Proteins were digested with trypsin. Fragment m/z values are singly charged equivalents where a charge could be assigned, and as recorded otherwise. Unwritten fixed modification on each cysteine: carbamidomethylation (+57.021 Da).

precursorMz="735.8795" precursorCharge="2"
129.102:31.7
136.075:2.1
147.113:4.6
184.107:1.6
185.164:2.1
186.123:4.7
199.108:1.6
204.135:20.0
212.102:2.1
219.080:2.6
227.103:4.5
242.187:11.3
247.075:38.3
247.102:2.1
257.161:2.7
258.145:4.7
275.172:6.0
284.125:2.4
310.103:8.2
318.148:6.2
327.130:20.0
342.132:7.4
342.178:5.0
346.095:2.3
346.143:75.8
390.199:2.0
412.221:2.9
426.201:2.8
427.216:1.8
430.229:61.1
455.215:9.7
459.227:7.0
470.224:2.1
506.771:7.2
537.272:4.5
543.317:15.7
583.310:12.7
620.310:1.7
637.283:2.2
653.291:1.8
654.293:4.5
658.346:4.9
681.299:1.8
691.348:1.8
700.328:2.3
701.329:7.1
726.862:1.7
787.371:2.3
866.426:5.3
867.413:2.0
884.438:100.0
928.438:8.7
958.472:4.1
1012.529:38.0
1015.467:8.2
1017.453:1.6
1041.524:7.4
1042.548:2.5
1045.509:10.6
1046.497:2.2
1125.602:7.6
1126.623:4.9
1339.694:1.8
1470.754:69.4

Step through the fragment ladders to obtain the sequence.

The 2+ precursor at m/z 735.8795 corresponds to a neutral mass of 1469.744 Da.

y ladder, starting at 19.018 for water plus a proton, read from the C-terminus:
y1 147.113: +128.095 = K
y2 204.135: +57.022 = G
y4 430.229: +226.094 = tentatively E + P, order unknown
y5 543.317: +113.088 = L/I
y6 658.346: +115.029 = D
y7 787.371: +129.025 = E
y8 884.438: +97.067 = P
y9 1012.529: +128.091 = K
y10 1125.602: +113.073 = L/I
y12 1339.694: +214.092 = tentatively D + V, order unknown
Difference between MH+ and the last y ion: 131.06 = M

In the b series, reading runs from the N-terminus and begins at a proton (1.007):
b2 247.075: +246.068 = tentatively D + M, order unknown
b3 346.143: +99.068 = V
b4 459.227: +113.084 = L/I
b ion 928.438: +469.211 = a gap, not read here
b ion 1041.524: +113.086 = L/I

Between the cleavages of b 247.075 and y 1339.694, by the precursor mass: 115.01 = D

Putting the steps together: MDVLKPEDL[gap 226.094]GK. This is not a full sequence. Read L as L or I.

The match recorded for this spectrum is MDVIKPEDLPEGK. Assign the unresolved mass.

226.094 Da is PE, whose residues add up to 226.095.
Total: 1469.744 Da calculated, 1469.744 Da from the precursor.

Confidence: very high, 99%
What each peak is:
- y1-H2O, 129.102
- y1, 147.113
- y2-H2O, 186.123
- internal PE-CO, 199.108
- y2, 204.135
- a2, 219.080
- internal PE, 227.103
- internal IK, 242.187
- b2, 247.075
- internal PEG, 284.125
- a3, 318.148
- internal PED, 342.132
- b3, 346.143
- y4-H2O, 412.221
- y4, 430.229
- internal PEDL, 455.215
- b4, 459.227
- internal KPED, 470.224
- y9(2+), 506.771
- y5, 543.317
- y6, 658.346
- precursor-H2O(2+), 726.862
- y7, 787.371
- y8-H2O, 866.426
- y8-NH3, 867.413
- y8, 884.438
- b8, 928.438
- y9, 1012.529
- b9, 1041.524
- y10, 1125.602
- y12, 1339.694
- precursor, 1470.754